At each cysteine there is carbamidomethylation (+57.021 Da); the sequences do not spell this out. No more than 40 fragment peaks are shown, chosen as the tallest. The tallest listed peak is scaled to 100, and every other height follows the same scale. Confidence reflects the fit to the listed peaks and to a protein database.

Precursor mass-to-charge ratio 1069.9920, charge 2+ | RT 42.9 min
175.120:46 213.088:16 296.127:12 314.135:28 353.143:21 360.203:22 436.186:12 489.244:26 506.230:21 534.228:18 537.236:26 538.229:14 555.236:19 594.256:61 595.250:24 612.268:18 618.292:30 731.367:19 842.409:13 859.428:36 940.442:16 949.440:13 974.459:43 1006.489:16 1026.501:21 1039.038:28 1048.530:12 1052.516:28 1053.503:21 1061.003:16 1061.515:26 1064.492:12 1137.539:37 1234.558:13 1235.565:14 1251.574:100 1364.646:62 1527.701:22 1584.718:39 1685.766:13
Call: (+27.99)-VNPDTGYINYDQLEENAR (confidence 80%)
Fragment annotation:
ion	m/z
y1	175.120
y3	360.203
y4	489.244
y5	618.292
y6	731.367
y7	859.428
y8	974.459
y9	1137.539
y10	1251.574
y11	1364.646
y12	1527.701
y13	1584.718
y14	1685.766
y16++	949.440
b5	555.236
b6	612.268
y7-NH3	842.409
y10-NH3	1234.558
y16-H2O++	940.442
b4-H2O	436.186
b5-H2O	537.236
b6-H2O	594.256
b6-NH3	595.250
precursor-H2O++	1061.003
internal-PD	213.088
internal-PDT-H2O	296.127
internal-PDT	314.135
internal-INYD	506.230
y10-NH3 isotope	1235.565

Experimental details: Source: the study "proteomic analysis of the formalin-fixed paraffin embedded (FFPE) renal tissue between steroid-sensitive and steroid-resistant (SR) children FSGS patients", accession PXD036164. Derived from Homo sapiens. Proteins were cut into peptides with trypsin. The measurements used Q Exactive HF as the mass spectrometer and HCD for fragmentation.